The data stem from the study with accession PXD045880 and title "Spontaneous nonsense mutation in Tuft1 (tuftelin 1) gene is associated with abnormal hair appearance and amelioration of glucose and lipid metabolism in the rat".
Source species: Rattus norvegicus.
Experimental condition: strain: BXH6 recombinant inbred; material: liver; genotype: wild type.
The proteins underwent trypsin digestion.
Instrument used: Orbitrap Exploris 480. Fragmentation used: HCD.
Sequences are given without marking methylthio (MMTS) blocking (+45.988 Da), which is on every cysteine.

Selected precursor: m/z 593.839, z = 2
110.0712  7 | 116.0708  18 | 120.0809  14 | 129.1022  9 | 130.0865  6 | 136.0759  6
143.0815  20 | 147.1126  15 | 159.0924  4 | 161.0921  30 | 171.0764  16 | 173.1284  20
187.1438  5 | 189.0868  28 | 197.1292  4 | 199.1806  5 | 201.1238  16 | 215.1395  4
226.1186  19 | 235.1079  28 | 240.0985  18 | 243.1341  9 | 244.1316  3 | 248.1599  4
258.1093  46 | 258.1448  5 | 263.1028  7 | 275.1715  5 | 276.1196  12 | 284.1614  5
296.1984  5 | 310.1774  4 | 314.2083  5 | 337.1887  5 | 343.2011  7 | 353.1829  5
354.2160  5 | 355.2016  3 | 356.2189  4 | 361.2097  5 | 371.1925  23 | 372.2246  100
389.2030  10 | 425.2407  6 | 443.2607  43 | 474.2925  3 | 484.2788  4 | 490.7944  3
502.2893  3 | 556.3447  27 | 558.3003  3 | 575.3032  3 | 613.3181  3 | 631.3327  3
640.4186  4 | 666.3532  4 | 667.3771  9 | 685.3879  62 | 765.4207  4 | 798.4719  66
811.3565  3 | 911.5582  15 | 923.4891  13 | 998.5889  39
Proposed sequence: STSLLELAPQK (0.99)
Modifications: none | Elemental formula: C52H91N13O18 | Monoisotopic mass: 1185.6605 Da | Explained intensity: 77% | Bond coverage: 9 of 10 | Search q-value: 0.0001 | Neutral mass: 1185.663 Da
Fragment annotation: 147.11 [y1], 275.17 [y2], 372.22 [y3], 443.26 [y4], 556.34 [y5], 685.39 [y6], 343.20 [y6^2], 798.47 [y7], 911.56 [y8], 998.59 [y9], 189.09 [b2], 276.12 [b3], 389.20 [b4], 502.29 [b5], 631.33 [b6], 129.10 [y1-18], 130.09 [y1-17], 258.14 [y2-17], 354.22 [y3-18], 355.20 [y3-17], 667.38 [y6-18], 490.79 [y9-18^2], 171.08 [b2-18], 258.11 [b3-18], 371.19 [b4-18], 484.28 [b5-18], 613.32 [b6-18], 161.09 [a2], 361.21 [a4], 474.29 [a5], 173.13 [int. SL-28], 201.12 [int. SL], 215.14 [int. LE-28], 226.12 [int. PQ], 243.13 [int. LE], 296.20 [int. SLL-18], 314.21 [int. SLL], 356.22 [int. LLE]